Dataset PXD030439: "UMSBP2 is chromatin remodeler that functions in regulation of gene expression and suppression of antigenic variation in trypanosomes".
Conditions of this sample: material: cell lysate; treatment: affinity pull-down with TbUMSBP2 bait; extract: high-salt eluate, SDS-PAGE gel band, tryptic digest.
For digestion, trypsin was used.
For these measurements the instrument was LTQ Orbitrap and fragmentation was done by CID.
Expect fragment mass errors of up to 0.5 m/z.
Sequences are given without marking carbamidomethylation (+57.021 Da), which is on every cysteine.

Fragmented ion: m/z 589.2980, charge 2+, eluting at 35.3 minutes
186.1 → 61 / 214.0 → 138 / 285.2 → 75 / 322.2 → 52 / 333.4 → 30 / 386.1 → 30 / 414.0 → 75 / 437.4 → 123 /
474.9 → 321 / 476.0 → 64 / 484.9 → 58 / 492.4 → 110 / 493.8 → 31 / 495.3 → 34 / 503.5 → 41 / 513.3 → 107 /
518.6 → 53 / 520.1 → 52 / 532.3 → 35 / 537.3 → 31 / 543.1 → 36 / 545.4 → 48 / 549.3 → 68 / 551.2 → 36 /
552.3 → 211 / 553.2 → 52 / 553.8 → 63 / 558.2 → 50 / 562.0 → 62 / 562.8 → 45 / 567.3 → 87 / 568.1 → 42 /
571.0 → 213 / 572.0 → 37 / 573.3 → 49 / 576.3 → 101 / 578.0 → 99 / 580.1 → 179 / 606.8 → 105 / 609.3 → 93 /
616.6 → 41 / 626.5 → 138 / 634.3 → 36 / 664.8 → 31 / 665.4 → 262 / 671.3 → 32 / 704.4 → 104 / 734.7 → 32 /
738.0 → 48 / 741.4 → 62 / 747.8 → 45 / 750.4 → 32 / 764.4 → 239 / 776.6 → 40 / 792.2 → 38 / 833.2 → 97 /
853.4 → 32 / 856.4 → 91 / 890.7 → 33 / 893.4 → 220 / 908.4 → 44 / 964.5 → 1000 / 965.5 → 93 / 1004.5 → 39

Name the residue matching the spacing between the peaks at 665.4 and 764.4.
For a gap of 99.0, the match is valine (V), with residue mass 99.1.

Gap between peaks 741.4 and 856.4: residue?
The residue matching the gap of 115.0 is aspartate (D), residue mass 115.0.

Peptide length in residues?
The peptide has 10 residues.

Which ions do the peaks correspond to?
322.2 is y2 +FR, 437.4 is y3 +D, 552.3 is y4 +D, 665.4 is y5 +L, 764.4 is y6 +V, 893.4 is y7 +E, 964.5 is y8 +A, 532.3 is y9 2+ +V, 214.0 is b2 +NV, 285.2 is b3 +A, 513.3 is b5 +EV, 626.5 is b6 +L, 741.4 is b7 +D, 856.4 is b8 +D, 495.3 is b5-H2O, 609.3 is b6-NH3, 186.1 is a2, 580.1 is precursor-H2O 2+, 553.2 is y4 isotope, 965.5 is y8 isotope

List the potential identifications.
  NVAEVLDDFR 0.99

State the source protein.
NADPH--cytochrome p450 reductase, putative (Tb04.29M18.580, Q583J8), residues 364 to 373.

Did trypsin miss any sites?
It has none.

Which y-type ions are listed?
y2, y3, y4, y5, y6, y7, y8 and y9.